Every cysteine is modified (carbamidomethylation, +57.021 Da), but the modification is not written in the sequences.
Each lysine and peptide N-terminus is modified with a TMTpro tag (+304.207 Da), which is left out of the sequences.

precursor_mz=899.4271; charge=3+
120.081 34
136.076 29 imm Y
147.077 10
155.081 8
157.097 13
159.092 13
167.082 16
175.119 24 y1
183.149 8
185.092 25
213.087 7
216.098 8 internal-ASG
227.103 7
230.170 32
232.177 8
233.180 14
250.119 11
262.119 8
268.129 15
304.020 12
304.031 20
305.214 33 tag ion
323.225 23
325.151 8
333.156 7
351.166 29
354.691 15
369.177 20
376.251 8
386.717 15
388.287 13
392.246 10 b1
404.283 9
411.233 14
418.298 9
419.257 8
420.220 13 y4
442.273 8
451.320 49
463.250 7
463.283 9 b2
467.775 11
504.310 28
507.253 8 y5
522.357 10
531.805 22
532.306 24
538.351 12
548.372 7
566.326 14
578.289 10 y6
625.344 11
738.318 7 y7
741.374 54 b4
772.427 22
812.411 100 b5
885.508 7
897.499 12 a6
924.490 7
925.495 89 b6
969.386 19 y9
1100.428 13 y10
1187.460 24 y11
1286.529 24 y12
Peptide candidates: {"SAYDALPSTTVVSMACCASGSTR": "very strong"}
Mods: only the fixed ones; Molecular formula: C104[13C]7H183N29[15N]2O40S3; Calculated mass: 2695.2576 Da; Share of listed intensity explained: 42%; Order not shown by the fragments: Y3-D4, P7-V11, A15-C16, G20-T22

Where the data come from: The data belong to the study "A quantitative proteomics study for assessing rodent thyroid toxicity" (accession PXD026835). The sample analysed here came from Rattus norvegicus. Experimental condition: strain: Wistar (RjHan:WI), male; material: liver; fraction: 2. The proteins were cleaved with trypsin. Instrument: Q Exactive HF, HCD.